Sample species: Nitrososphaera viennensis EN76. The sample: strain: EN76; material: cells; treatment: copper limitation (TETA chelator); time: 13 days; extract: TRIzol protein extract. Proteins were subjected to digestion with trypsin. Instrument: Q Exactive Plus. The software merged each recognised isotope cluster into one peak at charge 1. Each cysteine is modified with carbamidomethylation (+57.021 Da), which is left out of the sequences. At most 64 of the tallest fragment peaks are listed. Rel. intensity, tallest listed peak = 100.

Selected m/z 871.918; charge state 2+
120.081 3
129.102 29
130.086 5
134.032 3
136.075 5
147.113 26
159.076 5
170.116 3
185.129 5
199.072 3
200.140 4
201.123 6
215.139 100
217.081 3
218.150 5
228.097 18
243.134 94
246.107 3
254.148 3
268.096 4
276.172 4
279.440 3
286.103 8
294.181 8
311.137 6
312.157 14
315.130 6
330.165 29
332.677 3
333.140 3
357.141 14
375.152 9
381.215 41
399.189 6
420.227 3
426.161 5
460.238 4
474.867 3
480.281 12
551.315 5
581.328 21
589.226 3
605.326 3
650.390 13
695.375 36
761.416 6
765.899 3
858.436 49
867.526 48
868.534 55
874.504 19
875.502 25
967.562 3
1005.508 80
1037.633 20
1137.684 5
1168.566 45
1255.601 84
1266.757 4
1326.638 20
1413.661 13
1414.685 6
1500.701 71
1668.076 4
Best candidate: IESSASYFYNTVSFK, 0.99
PTMs: none
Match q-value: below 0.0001
Species: Nitrososphaera viennensis
Precursor neutral mass: 1741.821 Da
Stretches of unproven order: I1-E2
Labelled peaks:
120.081 3 imm. F
129.102 29 y1-H2O
130.086 5 y1-NH3
134.032 3 none
136.075 5 imm. Y
147.113 26 y1
159.076 5 internal-SA
170.116 3 none
185.129 5 none
199.072 3 internal-ES-H2O
200.140 4 none
201.123 6 internal-TV
215.139 100 a2
217.081 3 internal-ES
218.150 5 none
228.097 18 internal-SSA-H2O
243.134 94 b2
246.107 3 internal-SSA
254.148 3 none
268.096 4 none
276.172 4 y2-H2O
279.440 3 none
286.103 8 none
294.181 8 y2
311.137 6 internal-YF
312.157 14 b3-H2O
315.130 6 none
330.165 29 b3
332.677 3 none
333.140 3 internal-SSAS
357.141 14 none
375.152 9 internal-ESSA
381.215 41 y3
399.189 6 b4-H2O
420.227 3 none
426.161 5 none
460.238 4 none
474.867 3 none
480.281 12 y4
551.315 5 none
581.328 21 y5
589.226 3 none
605.326 3 none
650.390 13 none
695.375 36 y6
761.416 6 none
765.899 3 none
858.436 49 y7
867.526 48 none
868.534 55 none
874.504 19 none
875.502 25 none
967.562 3 none
1005.508 80 y8
1037.633 20 none
1137.684 5 none
1168.566 45 y9
1255.601 84 y10
1266.757 4 none
1326.638 20 y11
1413.661 13 y12
1414.685 6 none
1500.701 71 y13
1668.076 4 none